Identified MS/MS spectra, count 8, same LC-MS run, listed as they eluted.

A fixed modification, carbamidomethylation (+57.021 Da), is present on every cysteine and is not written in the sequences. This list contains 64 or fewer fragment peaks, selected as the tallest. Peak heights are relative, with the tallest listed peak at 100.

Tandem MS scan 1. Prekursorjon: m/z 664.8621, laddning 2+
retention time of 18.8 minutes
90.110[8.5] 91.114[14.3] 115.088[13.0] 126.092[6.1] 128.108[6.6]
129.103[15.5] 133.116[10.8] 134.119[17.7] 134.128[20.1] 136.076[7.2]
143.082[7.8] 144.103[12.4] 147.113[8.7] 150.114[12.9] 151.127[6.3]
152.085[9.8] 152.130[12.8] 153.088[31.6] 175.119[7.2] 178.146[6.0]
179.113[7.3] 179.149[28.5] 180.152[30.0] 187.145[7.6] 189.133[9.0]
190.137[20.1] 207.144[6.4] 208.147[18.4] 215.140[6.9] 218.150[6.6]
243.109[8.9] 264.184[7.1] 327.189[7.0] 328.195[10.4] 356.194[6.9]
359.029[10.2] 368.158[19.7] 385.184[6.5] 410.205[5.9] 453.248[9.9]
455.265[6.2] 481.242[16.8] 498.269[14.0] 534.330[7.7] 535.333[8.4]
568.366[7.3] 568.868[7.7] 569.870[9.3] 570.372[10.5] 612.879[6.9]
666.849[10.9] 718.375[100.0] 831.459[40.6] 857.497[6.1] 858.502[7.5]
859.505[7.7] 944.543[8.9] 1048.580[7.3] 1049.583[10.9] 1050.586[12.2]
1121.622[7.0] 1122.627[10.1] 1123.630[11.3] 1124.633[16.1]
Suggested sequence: AAAGNIIPSSTGAAK - 90%
Chemical formula: C56H97N17O20
Order taken from the database: A3-N5, P8-A13
Fragment assignments: 115.088 (a2); 129.103 (y1-H2O); 143.082 (b2); 147.113 (y1); 218.150 (y2); 243.109 (internal AGN); 356.194 (internal AGNI); 368.158 (b5-NH3); 385.184 (b5); 481.242 (b6-NH3); 498.269 (b6); 718.375 (y8); 831.459 (y9); 944.543 (y10)

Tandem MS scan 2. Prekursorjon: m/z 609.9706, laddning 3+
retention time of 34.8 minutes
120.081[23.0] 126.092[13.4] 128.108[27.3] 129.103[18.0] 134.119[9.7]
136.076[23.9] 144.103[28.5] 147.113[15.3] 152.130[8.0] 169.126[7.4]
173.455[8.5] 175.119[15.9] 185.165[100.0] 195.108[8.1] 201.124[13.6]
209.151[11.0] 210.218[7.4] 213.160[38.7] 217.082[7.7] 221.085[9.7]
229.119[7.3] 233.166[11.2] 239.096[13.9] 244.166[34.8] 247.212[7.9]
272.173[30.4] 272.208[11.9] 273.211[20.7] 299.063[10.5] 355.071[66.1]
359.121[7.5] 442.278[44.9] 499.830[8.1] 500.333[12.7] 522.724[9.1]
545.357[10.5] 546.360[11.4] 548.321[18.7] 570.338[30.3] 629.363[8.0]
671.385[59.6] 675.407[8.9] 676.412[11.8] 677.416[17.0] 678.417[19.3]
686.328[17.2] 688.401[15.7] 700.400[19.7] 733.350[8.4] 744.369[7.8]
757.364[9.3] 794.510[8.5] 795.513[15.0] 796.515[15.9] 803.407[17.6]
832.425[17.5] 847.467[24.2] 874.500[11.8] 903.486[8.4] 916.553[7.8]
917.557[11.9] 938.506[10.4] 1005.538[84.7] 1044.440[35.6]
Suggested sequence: TFHSGGVAGDDITQGLPR - 90%
Chemical formula: C78H122N24O27
Order taken from the database: T1-V7, G9-D11, G15-L16
Fragment assignments: 120.081 (immonium F); 175.119 (y1); 272.173 (y2); 359.121 (internal AGDD); 442.278 (y4); 522.724 (b11++); 570.338 (y5); 671.385 (y6); 686.328 (b7); 757.364 (b8); 1044.440 (b11)

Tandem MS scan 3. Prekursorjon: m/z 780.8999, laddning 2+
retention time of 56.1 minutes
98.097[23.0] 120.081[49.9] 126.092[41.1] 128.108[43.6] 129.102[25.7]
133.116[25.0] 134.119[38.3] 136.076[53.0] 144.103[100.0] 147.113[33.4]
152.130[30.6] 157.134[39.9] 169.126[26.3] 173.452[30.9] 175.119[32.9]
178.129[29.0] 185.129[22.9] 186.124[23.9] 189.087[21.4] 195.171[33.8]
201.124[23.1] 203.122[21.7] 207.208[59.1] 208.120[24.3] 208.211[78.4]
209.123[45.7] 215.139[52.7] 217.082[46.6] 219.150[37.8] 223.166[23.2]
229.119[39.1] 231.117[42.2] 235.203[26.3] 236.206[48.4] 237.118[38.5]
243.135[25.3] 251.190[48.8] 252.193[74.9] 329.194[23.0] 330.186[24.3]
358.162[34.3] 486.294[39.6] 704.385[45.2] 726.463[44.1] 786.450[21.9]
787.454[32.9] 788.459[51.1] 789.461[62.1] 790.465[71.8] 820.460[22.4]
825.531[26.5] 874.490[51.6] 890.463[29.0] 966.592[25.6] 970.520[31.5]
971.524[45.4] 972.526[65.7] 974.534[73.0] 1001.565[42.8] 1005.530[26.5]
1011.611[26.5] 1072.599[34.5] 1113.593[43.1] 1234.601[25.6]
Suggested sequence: LDEMAGTIQNDILK - 90%
Chemical formula: C66H113N17O24S
Order taken from the database: L1-D2, G6-L13
Fragment assignments: 129.102 (y1-H2O); 147.113 (y1); 201.124 (a2); 229.119 (b2); 358.162 (b3); 1001.565 (y9); 1072.599 (y10)

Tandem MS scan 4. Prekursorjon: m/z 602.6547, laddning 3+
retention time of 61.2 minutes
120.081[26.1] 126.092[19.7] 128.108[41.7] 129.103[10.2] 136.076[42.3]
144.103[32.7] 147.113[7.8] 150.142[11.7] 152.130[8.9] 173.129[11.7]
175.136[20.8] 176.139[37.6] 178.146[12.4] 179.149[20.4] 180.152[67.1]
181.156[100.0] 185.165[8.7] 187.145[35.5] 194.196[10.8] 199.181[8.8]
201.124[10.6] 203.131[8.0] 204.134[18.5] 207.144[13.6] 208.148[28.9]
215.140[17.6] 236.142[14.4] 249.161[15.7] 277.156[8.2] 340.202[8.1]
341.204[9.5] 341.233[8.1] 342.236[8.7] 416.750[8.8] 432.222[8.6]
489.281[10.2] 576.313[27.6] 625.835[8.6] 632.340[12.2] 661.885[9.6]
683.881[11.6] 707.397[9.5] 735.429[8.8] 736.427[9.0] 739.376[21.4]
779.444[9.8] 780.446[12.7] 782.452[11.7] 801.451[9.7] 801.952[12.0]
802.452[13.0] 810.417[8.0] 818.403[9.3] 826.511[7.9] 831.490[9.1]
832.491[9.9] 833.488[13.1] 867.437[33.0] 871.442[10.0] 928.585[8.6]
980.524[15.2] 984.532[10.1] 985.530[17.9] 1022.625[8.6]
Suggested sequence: GQTGQQLLLGAYSSLNR - 90%
Chemical formula: C77H128N24O26
Order taken from the database: G1-L8, S14-R17
Fragment assignments: 136.076 (immonium Y); 489.281 (y4); 576.313 (y5); 739.376 (y6); 810.417 (y7); 867.437 (y8); 980.524 (y9)

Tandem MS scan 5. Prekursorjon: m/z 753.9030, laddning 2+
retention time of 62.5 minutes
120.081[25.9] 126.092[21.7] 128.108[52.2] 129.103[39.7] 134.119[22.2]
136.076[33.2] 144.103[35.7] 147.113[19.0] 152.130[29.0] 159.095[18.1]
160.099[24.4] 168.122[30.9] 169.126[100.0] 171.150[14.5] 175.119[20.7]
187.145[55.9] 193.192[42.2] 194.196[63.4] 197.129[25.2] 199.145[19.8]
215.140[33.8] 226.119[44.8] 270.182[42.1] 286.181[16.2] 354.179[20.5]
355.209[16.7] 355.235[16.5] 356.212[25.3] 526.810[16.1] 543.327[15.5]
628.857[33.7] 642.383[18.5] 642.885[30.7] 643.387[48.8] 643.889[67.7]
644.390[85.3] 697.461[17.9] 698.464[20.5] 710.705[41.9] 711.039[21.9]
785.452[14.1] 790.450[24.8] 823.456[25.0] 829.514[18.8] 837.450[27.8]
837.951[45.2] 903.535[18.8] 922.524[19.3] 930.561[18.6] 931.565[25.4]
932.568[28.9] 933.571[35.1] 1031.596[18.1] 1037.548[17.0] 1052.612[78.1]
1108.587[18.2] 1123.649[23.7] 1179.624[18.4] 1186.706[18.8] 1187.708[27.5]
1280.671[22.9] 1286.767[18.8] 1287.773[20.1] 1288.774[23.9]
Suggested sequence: YSPQQLSAMILQK - 90%
Chemical formula: C67H111N17O20S
Order taken from the database: Y1-S2, P3-Q4, S7-Q12
Fragment assignments: 129.103 (y1-H2O); 136.076 (immonium Y); 147.113 (y1); 628.857 (y11++); 790.450 (y7); 903.535 (y8); 1031.596 (y9)

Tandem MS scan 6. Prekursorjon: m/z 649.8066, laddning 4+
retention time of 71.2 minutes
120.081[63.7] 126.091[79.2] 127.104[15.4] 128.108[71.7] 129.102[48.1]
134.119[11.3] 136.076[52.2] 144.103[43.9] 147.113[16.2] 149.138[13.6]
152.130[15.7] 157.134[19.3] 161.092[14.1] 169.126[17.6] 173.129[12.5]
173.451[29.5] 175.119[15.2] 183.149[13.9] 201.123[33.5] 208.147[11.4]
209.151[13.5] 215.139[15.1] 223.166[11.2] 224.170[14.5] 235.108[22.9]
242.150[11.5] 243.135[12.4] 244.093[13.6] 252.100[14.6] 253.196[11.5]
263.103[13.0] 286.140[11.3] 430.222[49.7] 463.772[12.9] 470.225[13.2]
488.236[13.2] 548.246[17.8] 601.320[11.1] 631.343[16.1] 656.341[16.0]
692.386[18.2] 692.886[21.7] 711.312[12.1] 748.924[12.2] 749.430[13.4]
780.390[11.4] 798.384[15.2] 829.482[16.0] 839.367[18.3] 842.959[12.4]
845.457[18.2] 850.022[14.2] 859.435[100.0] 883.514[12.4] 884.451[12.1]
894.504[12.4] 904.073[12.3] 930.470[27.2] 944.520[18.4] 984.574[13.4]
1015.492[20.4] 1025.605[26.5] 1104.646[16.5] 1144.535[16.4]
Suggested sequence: ASDTIISAASCTTNCLAPMADALNK - 90%
Chemical formula: C105H178N30O40S3
Order taken from the database: A1-I5, S7-L16, P18-M19, A20-N24
Fragment assignments: 129.102 (y1-H2O); 147.113 (y1); 430.222 (y8++); 470.225 (b5-H2O); 488.236 (b5); 601.320 (b6); 631.343 (y6); 859.435 (y8); 930.470 (y9)

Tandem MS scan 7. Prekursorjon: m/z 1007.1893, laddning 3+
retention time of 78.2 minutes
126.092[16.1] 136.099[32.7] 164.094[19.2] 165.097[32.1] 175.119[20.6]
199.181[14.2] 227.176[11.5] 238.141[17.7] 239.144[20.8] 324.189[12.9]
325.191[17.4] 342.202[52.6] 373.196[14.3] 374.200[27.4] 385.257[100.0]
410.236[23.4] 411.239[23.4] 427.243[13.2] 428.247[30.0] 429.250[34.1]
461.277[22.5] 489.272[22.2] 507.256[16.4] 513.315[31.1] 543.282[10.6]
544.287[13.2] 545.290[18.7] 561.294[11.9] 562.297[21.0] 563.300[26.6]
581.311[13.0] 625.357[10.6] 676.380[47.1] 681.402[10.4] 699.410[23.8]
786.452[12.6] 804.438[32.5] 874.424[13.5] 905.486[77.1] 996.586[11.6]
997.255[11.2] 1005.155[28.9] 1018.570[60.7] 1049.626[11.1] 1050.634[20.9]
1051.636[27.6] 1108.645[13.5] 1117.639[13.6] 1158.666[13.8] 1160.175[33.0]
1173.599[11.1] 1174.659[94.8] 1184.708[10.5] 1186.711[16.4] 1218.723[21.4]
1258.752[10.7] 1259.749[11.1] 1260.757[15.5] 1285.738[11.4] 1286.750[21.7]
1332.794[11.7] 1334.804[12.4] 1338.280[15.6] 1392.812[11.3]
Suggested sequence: IIDFPLSNCINSGVDTVGVLTQYQPLR - 99%
Chemical formula: C134H215N35O42S
Order taken from the database: P5-L6, S7-I10, N11-V17, P25-L26
Fragment assignments: 175.119 (y1); 199.181 (a2); 227.176 (b2); 324.189 (b3-H2O); 342.202 (b3); 385.257 (y3); 461.277 (a4); 489.272 (b4); 513.315 (y4); 676.380 (y5); 681.402 (b6-H2O); 699.410 (b6); 804.438 (y6); 905.486 (y7); 1018.570 (y8); 1117.639 (y9); 1173.599 (b10); 1174.659 (y10)

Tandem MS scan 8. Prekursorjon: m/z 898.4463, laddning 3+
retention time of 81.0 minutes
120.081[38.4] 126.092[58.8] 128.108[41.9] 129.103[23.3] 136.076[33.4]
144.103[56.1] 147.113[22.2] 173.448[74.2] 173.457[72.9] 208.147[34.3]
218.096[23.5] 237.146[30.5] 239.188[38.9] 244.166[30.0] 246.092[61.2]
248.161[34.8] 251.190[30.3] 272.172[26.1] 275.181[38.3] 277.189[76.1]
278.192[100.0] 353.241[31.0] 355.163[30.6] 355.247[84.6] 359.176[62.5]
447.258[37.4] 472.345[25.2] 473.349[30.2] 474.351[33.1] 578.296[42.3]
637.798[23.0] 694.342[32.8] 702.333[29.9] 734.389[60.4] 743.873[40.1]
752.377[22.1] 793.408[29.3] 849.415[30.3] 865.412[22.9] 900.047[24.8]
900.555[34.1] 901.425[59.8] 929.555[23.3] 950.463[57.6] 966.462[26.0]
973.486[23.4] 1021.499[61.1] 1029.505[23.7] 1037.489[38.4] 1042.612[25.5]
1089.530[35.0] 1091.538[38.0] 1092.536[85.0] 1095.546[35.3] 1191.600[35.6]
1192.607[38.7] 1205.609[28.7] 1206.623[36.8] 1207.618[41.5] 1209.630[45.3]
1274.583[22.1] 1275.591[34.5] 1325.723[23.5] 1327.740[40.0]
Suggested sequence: NMITGAAQM(ox)DGAILVVAATDGVMAQTK - 90%
Chemical formula: C112H193N31O39S3
Order taken from the database: N1-M2, T4-V15, G21-V22, A24-Q25
Fragment assignments: 129.103 (y1-H2O); 147.113 (y1); 218.096 (a2); 246.092 (b2); 248.161 (y2); 359.176 (b3); 447.258 (y4); 578.296 (y5); 734.389 (y7); 849.415 (y8); 950.463 (y9); 1021.499 (y10); 1092.536 (y11); 1191.600 (y12); 1192.607 (y12 isotope)

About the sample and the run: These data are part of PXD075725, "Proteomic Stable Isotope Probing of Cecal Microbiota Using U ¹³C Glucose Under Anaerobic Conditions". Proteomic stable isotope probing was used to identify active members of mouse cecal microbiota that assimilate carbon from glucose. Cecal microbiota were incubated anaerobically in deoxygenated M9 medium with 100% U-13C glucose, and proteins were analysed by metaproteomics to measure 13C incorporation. Sample details: organism: mouse cecal microbiota; treatment: 100% U-13C glucose labelling; medium: deoxygenated M9 medium with 0.3 g/L sodium thioglycolate; setting: anaerobic incubation. For digestion, trypsin was used. MS/MS on Orbitrap Fusion Lumos, fragmentation by HCD.